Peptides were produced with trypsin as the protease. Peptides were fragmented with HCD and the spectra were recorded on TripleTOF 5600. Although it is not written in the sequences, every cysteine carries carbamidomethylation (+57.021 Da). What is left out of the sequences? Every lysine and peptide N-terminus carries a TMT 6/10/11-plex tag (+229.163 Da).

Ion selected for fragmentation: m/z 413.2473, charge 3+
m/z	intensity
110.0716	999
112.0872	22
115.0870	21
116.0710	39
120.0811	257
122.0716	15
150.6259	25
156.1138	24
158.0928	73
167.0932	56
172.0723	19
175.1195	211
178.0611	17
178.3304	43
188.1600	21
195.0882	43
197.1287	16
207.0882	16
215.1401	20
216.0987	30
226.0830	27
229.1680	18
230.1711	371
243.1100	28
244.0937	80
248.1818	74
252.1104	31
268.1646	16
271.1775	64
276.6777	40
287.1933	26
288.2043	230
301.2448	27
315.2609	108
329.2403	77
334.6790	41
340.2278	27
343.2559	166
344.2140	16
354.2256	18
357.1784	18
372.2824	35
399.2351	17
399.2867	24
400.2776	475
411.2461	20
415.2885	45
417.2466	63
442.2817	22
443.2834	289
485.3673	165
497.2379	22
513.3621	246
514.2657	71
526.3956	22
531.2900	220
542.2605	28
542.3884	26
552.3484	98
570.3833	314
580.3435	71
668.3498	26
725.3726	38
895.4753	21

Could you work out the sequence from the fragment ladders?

A precursor at m/z 413.2473 with charge 3+ means a neutral mass of 1236.720 Da.

y ions: C-terminus first, starting mass water plus a proton (19.018):
y1 175.1195: +156.1017 = R
y2 288.2043: +113.0848 = L/I
y3 417.2466: +129.0423 = tentatively E
y4 531.2900: +114.0434 = N
y5 668.3498: +137.0598 = H
y6 725.3726: +57.0228 = G
y8 895.4753: +170.1027 = a gap consistent with A + V, or G + L/I
Delta mass, final y ion to intact peptide (MH+): 342.25 = L/I with the terminal +229.16

Stepping through the b ions from the N-terminus, beginning from a proton (1.007):
b1 343.2559: +342.2486 = L/I with the terminal +229.16
b2 400.2776: +57.0217 = G
b3 513.3621: +113.0845 = L/I
b4 570.3833: +57.0212 = G

Reading, N- to C-terminus: LGLGHN<gap 129.0423>LR (unresolved stretches are given as masses). Each L may be isoleucine.

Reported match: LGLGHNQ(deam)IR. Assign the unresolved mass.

129.0423 = Q(deam) (calculated 129.043)
Total: 1236.714 Da calculated, 1236.720 Da from the precursor.

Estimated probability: 98%
Labelled peaks:
175.1195 y1
288.2043 y2
417.2466 y3
531.2900 y4
668.3498 y5
334.6790 y5^2
725.3726 y6
895.4753 y8
343.2559 b1
400.2776 b2
513.3621 b3
570.3833 b4
354.2256 b5^2
411.2461 b6^2
158.0928 y1-NH3
271.1775 y2-NH3
399.2351 y3-H2O
514.2657 y4-NH3
315.2609 a1
372.2824 a2
485.3673 a3
542.3884 a4
167.0932 internal GH-CO
195.0882 internal GH
216.0987 internal NQ(deam)-CO
244.0937 internal NQ(deam)
252.1104 internal HN
357.1784 internal NQ(deam)I
110.0716 imm. H
112.0872 imm. R-NH3
230.1711 intact tag